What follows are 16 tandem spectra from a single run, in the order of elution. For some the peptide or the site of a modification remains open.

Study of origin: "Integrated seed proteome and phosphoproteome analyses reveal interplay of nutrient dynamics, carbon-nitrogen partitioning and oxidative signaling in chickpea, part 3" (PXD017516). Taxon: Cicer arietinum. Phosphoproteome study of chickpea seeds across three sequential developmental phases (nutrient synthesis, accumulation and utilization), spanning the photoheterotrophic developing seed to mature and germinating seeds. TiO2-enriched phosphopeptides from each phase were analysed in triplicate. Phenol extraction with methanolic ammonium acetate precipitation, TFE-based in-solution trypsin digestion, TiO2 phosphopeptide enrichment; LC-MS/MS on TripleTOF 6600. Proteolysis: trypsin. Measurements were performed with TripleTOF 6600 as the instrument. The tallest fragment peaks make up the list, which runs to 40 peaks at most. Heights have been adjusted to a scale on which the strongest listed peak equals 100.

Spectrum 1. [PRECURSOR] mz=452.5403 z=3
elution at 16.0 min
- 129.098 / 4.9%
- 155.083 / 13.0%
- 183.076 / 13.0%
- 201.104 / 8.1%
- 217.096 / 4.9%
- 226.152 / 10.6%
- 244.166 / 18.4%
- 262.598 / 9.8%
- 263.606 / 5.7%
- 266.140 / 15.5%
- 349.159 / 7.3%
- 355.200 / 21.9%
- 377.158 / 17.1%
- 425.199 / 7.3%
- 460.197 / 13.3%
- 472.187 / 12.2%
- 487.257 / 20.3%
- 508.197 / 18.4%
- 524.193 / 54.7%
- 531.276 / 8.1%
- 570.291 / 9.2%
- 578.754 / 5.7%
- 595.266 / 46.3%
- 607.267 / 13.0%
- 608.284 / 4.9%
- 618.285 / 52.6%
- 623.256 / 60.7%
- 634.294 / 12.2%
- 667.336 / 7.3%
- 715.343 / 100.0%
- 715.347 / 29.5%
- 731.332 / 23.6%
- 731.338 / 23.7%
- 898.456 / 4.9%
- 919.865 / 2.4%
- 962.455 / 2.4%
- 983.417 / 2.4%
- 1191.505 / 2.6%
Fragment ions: y2 +PK (244.166); y4 +DQ (487.257); y5 +M(ox) (634.294); y6 +P (731.338); b5²⁺ (263.606); y3-NH3 (355.200); y5-CH4SO (570.291); b2-H2O (183.076); b4-H2O (377.158); b5-H2O (508.197); b6-H2O (607.267); b11-H2O (1191.505); GHMV internal (425.199)
Peptide matches: {"EAGHMVPM(ox)DQPK": 0.65, "EAGHM(ox)VPMDQPK": 0.20}
Too few site-determining ions to place the modification firmly.
Protein's organism: Cicer arietinum

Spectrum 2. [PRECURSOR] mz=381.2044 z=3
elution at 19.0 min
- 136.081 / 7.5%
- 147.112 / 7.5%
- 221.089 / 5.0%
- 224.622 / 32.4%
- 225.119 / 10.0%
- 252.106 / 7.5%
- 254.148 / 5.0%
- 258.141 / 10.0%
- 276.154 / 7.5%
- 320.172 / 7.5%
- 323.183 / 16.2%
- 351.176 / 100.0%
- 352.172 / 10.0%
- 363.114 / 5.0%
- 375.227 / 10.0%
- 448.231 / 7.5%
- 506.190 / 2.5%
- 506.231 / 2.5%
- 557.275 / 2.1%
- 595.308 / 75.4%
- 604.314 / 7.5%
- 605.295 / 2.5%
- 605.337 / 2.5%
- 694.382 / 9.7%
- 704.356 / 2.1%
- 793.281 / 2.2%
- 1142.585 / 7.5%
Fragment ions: y1 +K (147.112); y2 +E (276.154); y3 +V (375.227); y5 +GY (595.308); y6 +V (694.382); b3 +HGG (252.106); b4 +V (351.176); b5 +P (448.231); b5²⁺ (224.622); b7 +VG (604.314); y2-H2O (258.141); a4 (323.183); GVP internal (254.148)
Peptide matches: {"HGGVPVGYVEK": 0.99}
Precursor error: -1.2 ppm; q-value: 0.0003; Protein's organism: Cicer arietinum; Residues whose order the peaks leave open: H1-G3

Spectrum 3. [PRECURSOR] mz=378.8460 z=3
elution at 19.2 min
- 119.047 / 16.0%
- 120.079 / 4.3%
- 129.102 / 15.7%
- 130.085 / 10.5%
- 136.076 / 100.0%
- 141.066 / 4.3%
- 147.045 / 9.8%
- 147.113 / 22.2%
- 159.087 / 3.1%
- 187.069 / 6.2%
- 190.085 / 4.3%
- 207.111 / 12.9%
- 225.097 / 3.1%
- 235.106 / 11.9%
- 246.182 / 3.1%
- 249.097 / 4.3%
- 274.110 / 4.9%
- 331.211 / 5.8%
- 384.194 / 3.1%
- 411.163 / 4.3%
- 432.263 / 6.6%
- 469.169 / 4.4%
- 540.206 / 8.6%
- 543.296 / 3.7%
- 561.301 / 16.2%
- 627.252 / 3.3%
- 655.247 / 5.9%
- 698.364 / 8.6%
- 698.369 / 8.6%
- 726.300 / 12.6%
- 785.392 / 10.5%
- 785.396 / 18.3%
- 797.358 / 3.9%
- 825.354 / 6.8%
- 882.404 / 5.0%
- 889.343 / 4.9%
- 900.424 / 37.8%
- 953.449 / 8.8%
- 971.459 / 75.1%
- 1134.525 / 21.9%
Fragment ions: y1 +K (147.113); y2 +V (246.182); y3 +W (432.263); y4 +E (561.301); y5 +H (698.364); y6 +S (785.396); y7 +D (900.424); y8 +A (971.459); b2 +YA (235.106); b7 (889.343); y1-H2O (129.102); y1-NH3 (130.085); y4-H2O (543.296); y6-H2O²⁺ (384.194); y7-H2O (882.404); y8-H2O (953.449); a2 (207.111); parent (1134.525); SH internal (225.097); ADSH internal (411.163); DSHE internal (469.169); imm(Y) (136.076)
Peptide matches: {"YADSHEWVK": 0.99}
Precursor error: +1.8 ppm; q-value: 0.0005; Protein's organism: Cicer arietinum; Residues whose order the peaks leave open: none

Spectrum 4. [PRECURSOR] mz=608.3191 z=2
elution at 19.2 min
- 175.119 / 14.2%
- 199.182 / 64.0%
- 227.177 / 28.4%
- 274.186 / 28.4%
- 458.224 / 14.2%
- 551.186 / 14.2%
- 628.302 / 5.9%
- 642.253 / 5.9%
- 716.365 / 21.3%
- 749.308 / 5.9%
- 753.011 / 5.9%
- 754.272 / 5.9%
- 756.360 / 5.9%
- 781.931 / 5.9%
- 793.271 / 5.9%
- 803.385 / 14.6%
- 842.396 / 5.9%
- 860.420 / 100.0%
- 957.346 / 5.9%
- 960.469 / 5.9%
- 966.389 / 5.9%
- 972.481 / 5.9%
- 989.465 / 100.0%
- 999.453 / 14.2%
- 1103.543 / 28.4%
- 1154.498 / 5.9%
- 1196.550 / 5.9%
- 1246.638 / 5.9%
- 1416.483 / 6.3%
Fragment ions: y1 +R (175.119); y2 +V (274.186); y6 (716.365); y7 +S (803.385); y8 +G (860.420); y9 +E (989.465); b2 +LL (227.177); y8-H2O (842.396); a2 (199.182)
Peptide matches: {"LLEGSNAQEVR": 0.99}
Precursor error: -1.5 ppm; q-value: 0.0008; Residues whose order the peaks leave open: N6-E9

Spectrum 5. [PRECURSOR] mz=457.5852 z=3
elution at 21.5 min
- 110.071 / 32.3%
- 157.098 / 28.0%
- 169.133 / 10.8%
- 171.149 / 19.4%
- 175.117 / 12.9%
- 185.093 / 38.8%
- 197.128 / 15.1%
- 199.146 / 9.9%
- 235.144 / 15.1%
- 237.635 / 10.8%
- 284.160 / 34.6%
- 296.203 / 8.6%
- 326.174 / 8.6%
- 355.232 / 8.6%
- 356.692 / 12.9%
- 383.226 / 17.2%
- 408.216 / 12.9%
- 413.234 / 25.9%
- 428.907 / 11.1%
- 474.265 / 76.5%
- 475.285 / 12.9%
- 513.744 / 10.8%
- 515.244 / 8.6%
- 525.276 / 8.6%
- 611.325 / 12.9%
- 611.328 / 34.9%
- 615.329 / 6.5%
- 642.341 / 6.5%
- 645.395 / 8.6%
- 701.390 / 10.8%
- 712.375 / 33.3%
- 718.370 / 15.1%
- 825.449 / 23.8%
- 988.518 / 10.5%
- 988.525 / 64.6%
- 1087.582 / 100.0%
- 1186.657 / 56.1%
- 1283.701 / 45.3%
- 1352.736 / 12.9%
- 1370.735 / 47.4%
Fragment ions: y1 +R (175.117); y4 +PTT (474.265); y4²⁺ (237.635); y5 +H (611.325); y6 +T (712.375); y6²⁺ (356.692); y7 +I (825.449); y7²⁺ (413.234); y8 +Y (988.518); y9 +V (1087.582); y10 +V (1186.657); y11 +P (1283.701); b2 +SP (185.093); b3 +V (284.160); b4 +V (383.226); a2 (157.098); a4 (355.232); parent (1370.735); PV-CO internal (169.133); PV internal (197.128); imm(H) (110.071)
Peptide matches: {"SPVVYITHPTTR": 0.99}
Precursor error: -1.2 ppm; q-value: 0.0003; Protein's organism: Cicer arietinum; Residues whose order the peaks leave open: P9-T11

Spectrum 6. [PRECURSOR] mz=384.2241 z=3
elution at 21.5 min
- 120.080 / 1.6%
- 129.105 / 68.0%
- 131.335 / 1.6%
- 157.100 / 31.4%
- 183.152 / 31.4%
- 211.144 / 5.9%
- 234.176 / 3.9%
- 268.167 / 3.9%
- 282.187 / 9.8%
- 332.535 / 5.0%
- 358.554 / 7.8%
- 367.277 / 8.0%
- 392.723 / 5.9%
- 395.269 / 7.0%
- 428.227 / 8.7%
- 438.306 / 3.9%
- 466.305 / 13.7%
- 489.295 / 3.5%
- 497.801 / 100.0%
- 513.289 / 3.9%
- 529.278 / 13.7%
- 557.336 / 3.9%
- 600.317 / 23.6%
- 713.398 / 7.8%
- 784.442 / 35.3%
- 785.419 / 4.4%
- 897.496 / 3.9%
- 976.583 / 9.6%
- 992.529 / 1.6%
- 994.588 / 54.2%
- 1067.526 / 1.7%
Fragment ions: y4 (428.227); y5 +T (529.278); y6 +A (600.317); y7 +L (713.398); y8 +A (784.442); y8²⁺ (392.723); y10 +PI (994.588); y10²⁺ (497.801); b2 +GV (157.100); y10-H2O (976.583); a2 (129.105); PIA internal (282.187); PIAL internal (395.269); PIALA internal (466.305)
Peptide matches: {"GVPIALATGSHK": 0.99}
Precursor error: -0.1 ppm; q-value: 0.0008; Protein's organism: Cicer arietinum; Residues whose order the peaks leave open: G1-V2, P3-I4, G9-K12

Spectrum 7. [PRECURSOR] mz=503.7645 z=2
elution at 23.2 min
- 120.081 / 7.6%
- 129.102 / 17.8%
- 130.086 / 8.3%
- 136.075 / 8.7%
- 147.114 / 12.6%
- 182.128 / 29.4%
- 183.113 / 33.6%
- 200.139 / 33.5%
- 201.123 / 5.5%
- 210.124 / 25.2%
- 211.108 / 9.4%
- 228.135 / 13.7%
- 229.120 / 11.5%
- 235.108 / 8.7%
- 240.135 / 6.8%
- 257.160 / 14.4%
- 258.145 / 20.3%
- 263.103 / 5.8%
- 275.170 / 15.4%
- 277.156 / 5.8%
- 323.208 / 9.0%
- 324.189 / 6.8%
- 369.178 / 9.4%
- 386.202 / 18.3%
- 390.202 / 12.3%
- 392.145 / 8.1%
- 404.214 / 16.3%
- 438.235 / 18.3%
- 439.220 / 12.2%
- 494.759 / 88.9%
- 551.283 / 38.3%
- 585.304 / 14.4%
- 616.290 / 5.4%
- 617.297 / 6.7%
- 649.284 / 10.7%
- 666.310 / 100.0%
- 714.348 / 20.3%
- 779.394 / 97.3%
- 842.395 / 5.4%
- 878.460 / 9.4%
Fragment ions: y1 +K (147.114); y2 +Q (275.170); y3 +E (404.214); y4 +F (551.283); y5 +D (666.310); y6 +I (779.394); y6²⁺ (390.202); y7 +V (878.460); b2 +QV (228.135); y1-H2O (129.102); y1-NH3 (130.086); y2-H2O (257.160); y2-NH3 (258.145); y3-H2O (386.202); y5-NH3 (649.284); b2-H2O (210.124); b2-NH3 (211.108); b3-H2O (323.208); b3-NH3 (324.189); b4-H2O (438.235); b4-NH3 (439.220); b5-H2O (585.304); b6-H2O (714.348); b7-H2O (842.395); a2 (200.139); parent-H2O²⁺ (494.759); ID-CO internal (201.123); ID internal (229.120); DF-CO internal (235.108); DF internal (263.103); DFE internal (392.145); imm(F) (120.081)
Peptide matches: {"QVIDFEQK": 0.99}
Precursor error: +1.3 ppm; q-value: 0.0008; Protein's organism: Cicer arietinum; Residues whose order the peaks leave open: none

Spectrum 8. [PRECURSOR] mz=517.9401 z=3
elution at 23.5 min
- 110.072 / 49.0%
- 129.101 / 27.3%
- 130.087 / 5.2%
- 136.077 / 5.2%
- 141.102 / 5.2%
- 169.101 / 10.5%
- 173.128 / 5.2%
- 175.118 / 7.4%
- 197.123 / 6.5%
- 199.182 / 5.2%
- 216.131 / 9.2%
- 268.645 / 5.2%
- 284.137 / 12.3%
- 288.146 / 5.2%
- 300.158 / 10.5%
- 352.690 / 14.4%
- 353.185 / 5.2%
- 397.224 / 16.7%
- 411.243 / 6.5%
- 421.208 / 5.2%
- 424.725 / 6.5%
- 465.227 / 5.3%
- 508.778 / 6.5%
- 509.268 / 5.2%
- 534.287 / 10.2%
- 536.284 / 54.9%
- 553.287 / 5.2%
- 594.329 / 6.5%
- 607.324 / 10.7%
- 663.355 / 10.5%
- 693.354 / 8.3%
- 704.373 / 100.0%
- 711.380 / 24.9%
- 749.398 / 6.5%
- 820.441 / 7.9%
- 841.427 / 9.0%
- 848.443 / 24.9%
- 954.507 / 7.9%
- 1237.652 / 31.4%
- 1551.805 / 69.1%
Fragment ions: y1 +R (175.118); y4 +PTY (536.284); y4²⁺ (268.645); y5 +A (607.324); y6 +P (704.373); y6²⁺ (352.690); y7 +H (841.427); y8 +L (954.507); y10 +PW (1237.652); b6 (711.380); b7 +H (848.443); b7²⁺ (424.725); b9²⁺ +PA (508.778); a7 (820.441); parent (1551.805); PW internal (284.137); PWL internal (397.224); imm(H) (110.072); imm(Y) (136.077)
Peptide matches: {"(ac)-GSKPWLHPAPTYR": 0.99}
Precursor error: -0.6 ppm; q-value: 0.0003; Protein's organism: Cicer arietinum; Residues whose order the peaks leave open: G1-K3, P4-W5, P10-Y12

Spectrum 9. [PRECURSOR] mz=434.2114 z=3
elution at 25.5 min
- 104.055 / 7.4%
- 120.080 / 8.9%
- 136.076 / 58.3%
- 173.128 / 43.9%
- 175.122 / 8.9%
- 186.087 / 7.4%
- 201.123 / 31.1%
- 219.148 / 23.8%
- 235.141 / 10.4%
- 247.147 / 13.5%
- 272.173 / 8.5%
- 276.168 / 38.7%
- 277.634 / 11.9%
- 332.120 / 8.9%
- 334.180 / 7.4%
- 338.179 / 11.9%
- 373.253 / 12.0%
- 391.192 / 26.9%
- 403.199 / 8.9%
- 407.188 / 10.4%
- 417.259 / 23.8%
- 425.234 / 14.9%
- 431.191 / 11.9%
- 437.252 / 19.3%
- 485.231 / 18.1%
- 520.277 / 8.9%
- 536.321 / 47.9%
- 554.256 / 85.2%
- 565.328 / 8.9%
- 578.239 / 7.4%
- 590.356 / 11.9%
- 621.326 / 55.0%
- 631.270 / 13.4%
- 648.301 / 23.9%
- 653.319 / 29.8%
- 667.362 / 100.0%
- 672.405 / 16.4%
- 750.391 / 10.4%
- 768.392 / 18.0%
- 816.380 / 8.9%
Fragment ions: y1 +R (175.122); y2 +T (276.168); y3 +D (391.192); y4 +Y (554.256); y4²⁺ (277.634); y5 +V (653.319); y6 +Y (816.380); b2 +NA (186.087); b5 +VEA (485.231); b6 +Y (648.301); b6-NH3 (631.270); imm(Y) (136.076)
Peptide matches: {"NAVEAYVYDTR": 0.99}
Precursor error: +2.2 ppm; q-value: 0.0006; Protein's organism: Cicer arietinum; Residues whose order the peaks leave open: N1-A2, V3-A5

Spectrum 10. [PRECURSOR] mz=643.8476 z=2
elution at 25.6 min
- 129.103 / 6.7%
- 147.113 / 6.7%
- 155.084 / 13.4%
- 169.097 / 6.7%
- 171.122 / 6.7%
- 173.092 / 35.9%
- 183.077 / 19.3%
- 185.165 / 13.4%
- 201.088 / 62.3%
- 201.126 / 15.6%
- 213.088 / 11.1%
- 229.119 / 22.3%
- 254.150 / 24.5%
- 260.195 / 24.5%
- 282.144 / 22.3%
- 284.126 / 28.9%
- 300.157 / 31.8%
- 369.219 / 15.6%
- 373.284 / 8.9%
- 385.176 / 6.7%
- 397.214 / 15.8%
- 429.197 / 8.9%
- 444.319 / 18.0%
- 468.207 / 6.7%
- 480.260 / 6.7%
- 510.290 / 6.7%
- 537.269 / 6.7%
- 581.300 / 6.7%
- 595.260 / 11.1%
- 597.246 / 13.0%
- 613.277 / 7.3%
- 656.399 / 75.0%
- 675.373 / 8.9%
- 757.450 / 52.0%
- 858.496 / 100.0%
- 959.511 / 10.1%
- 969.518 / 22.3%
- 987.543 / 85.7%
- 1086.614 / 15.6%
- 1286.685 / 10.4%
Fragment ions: y1 +K (147.113); y2 +L (260.195); y3 +I (373.284); y4 +A (444.319); y6 +PD (656.399); y7 +T (757.450); y8 +T (858.496); y9 +E (987.543); y10 +V (1086.614); b2 +EA (201.088); b3 +V (300.157); b4 +E (429.197); y1-H2O (129.103); y9-H2O (969.518); b2-H2O (183.077); b3-H2O (282.144); b6-H2O (613.277); a2 (173.092); parent (1286.685); VE-CO internal (201.126); PD internal (213.088); VE internal (229.119); PDA internal (284.126); TPDA internal (385.176)
Peptide matches: {"EAVETTPDAILK": 0.99}
Precursor error: +3.2 ppm; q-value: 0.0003; Protein's organism: Cicer arietinum; Residues whose order the peaks leave open: E1-A2, P7-D8

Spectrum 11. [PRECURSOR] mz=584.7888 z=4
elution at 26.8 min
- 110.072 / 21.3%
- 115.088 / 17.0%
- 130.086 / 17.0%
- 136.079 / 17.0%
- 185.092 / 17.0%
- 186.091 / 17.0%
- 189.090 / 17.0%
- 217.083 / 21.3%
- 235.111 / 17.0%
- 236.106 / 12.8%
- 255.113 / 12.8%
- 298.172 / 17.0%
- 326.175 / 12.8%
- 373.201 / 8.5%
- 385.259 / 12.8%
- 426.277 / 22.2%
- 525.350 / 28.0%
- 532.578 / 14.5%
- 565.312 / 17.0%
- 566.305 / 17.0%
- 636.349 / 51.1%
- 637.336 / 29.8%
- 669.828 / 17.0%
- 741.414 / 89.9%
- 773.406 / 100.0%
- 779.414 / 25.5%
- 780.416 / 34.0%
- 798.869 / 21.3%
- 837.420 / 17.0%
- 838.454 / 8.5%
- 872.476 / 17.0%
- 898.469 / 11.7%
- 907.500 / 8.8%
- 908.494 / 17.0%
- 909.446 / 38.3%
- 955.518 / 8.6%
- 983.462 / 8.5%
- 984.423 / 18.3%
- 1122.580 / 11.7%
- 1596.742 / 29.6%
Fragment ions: y4 (565.312); y5 +A (636.349); y6 +H (773.406); y7 +V (872.476); y9 +SY (1122.580); y11²⁺ +SE (669.828); y13³⁺ +PC(cam) (532.578); b4 (426.277); b7 +VTD (741.414); b8 +P (838.454); PS internal (185.092); TD internal (217.083); imm(H) (110.072)
Peptide matches: {"KPSIVTDPC(cam)SESYVHAYLNR": 0.90}
Precursor error: -0.3 ppm; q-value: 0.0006; Protein's organism: Cicer arietinum; Residues whose order the peaks leave open: K1-I4, V5-D7, S10-E11, S12-Y13, Y17-R20

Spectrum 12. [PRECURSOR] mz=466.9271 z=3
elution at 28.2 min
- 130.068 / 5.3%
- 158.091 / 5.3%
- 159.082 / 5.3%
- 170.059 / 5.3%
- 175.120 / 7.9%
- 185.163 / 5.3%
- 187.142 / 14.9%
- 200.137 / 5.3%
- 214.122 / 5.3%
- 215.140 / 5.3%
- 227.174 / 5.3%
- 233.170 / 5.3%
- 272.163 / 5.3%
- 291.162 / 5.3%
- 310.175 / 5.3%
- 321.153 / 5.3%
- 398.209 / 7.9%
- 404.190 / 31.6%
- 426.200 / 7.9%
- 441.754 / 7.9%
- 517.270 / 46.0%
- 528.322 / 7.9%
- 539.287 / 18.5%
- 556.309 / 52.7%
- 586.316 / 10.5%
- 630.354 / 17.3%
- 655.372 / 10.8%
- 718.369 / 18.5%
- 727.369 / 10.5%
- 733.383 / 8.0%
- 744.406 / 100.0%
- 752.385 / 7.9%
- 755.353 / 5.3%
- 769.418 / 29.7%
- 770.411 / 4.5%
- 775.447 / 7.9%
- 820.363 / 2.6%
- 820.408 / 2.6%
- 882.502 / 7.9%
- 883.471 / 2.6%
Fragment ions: y1 +R (175.120); y3 +ND (404.190); y4 +L (517.270); y5 +L (630.354); y6 +N (744.406); b2 +KA (200.137); b5 +ENI (556.309); b6 +V (655.372); b7 +N (769.418); b8 +L (882.502); b8²⁺ (441.754); y1-NH3 (158.091); y6-NH3 (727.369); b4-NH3 (426.200); b5-NH3 (539.287); b7-NH3 (752.385); LL internal (227.174)
Peptide matches: {"KAENIVNLLNDR": 0.99}
Precursor error: -2.3 ppm; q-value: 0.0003; Protein's organism: Cicer arietinum; Residues whose order the peaks leave open: K1-A2, E3-I5, N10-D11

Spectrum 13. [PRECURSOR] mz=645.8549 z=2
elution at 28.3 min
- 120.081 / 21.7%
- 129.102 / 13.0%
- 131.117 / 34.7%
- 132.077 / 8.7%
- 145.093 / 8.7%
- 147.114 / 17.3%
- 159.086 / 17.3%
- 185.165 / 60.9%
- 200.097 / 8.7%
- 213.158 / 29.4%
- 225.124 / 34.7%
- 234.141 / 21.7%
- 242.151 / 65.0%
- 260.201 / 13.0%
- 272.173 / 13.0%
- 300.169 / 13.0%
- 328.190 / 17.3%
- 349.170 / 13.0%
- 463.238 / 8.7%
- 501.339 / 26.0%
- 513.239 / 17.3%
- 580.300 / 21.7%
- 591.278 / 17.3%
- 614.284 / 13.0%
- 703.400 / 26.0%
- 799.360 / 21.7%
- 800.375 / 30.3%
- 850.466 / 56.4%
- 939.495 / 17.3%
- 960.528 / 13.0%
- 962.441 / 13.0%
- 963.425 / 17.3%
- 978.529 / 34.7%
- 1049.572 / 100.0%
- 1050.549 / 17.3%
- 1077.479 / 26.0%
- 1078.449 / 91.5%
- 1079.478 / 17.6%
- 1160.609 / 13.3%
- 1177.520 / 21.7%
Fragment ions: y1 +K (147.114); y2 +I (260.201); y4 +LQ (501.339); y6 +SD (703.400); y7 +F (850.466); y8 +Q (978.529); y9 +A (1049.572); b2 +LQ (242.151); y1-H2O (129.102); y5-NH3²⁺ (300.169); y8-H2O (960.528); y10-NH3 (1160.609); y10-H2O²⁺ (580.300); b2-NH3 (225.124); imm(F) (120.081)
Peptide matches: {"LQAQFSDLQIK": 0.99}
Precursor error: -2.1 ppm; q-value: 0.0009; Protein's organism: Cicer arietinum; Residues whose order the peaks leave open: L1-Q2, S6-D7, L8-Q9

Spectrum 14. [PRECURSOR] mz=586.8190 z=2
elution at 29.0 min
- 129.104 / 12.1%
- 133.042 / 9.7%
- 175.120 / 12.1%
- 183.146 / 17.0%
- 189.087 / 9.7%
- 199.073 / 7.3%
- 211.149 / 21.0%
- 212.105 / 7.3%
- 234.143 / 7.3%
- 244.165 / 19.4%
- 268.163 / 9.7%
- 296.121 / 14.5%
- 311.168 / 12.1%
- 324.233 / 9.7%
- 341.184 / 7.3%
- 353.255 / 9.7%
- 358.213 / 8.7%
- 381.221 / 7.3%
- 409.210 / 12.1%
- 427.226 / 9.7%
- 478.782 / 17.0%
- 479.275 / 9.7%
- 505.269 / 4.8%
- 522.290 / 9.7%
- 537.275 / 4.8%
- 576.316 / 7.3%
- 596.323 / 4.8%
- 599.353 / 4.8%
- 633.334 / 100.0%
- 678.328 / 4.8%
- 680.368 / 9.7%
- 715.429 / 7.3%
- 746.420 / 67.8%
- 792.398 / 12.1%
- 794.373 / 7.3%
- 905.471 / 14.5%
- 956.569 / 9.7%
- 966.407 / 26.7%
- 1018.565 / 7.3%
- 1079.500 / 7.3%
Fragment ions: y2 +PK (244.165); y3 +N (358.213); y4 +F (505.269); y5 +A (576.316); y6 +G (633.334); y7 +I (746.420); y9 +PL (956.569); y9²⁺ (478.782); y10²⁺ +S (522.290); b4 (427.226); y3-NH3 (341.184); b2-H2O (199.073); b3-H2O (296.121); b4-H2O (409.210); a2 (189.087); NP internal (212.105); PLIGAF internal (599.353)
Peptide matches: {"ESPLIGAFNPK": 0.99}
Precursor error: -0.2 ppm; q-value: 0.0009; Protein's organism: Cicer arietinum; Residues whose order the peaks leave open: P3-L4, P10-K11

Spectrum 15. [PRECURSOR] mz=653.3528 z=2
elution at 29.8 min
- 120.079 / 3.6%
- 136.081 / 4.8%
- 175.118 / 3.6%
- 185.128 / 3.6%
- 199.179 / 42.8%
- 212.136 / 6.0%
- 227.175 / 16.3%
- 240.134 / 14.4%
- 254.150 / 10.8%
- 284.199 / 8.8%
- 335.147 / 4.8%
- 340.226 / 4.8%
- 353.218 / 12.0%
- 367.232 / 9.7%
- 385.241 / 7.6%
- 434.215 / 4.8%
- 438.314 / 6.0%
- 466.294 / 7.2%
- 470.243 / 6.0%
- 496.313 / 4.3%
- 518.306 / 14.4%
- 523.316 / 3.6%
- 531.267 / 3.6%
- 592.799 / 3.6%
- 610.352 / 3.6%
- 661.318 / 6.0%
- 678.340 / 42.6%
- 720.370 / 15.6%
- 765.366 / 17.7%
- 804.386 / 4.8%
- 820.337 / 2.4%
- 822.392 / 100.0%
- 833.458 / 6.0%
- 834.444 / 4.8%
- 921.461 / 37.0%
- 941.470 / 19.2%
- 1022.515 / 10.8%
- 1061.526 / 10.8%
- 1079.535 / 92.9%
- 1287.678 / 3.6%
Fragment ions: y1 +R (175.118); y2 +C(cam) (335.147); y3 +V (434.215); y5 +PF (678.340); y6 +S (765.366); y7 +G (822.392); y8 +V (921.461); y9 +T (1022.515); y10 +G (1079.535); b2 +LL (227.175); b3 +G (284.199); b4 +T (385.241); y5-NH3 (661.318); y7-H2O (804.386); y10-H2O (1061.526); y10-H2O²⁺ (531.267); b4-H2O (367.232); b5-H2O (466.294); b6-H2O (523.316); b7-H2O (610.352); a2 (199.179); imm(F) (120.079)
Peptide matches: {"LLGTVGSPFVC(cam)R": 0.99}
Precursor error: -0.0 ppm; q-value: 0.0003; Protein's organism: Cicer arietinum; Residues whose order the peaks leave open: P8-F9

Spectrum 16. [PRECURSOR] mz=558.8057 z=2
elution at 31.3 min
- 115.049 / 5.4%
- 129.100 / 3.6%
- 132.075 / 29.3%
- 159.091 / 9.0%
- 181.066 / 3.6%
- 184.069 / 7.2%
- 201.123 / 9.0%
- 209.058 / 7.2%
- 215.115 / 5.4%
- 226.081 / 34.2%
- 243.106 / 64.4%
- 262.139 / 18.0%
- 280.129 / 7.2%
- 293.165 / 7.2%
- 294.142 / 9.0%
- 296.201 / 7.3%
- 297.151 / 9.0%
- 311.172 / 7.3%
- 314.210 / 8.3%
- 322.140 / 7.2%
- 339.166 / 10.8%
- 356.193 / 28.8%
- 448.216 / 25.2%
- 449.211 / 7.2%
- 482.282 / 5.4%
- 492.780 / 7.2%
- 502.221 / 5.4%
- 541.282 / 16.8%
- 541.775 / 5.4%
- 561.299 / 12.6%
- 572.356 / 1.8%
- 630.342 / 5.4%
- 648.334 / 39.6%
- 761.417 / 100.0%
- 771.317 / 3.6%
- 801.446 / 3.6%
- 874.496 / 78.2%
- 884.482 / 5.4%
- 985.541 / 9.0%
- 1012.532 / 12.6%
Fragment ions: y2 +DK (262.139); y3 +W (448.216); y4 +I (561.299); y5 +S (648.334); y6 +L (761.417); y7 +I (874.496); b2 +NQ (243.106); b3 +I (356.193); y1-H2O (129.100); y8-NH3 (985.541); y8-H2O²⁺ (492.780); b2-NH3 (226.081); b3-NH3 (339.166); a2 (215.115); LS internal (201.123); imm(W) (159.091)
Peptide matches: {"NQILSIWDK": 0.99}
Precursor error: -0.6 ppm; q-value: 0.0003; Residues whose order the peaks leave open: N1-Q2, D8-K9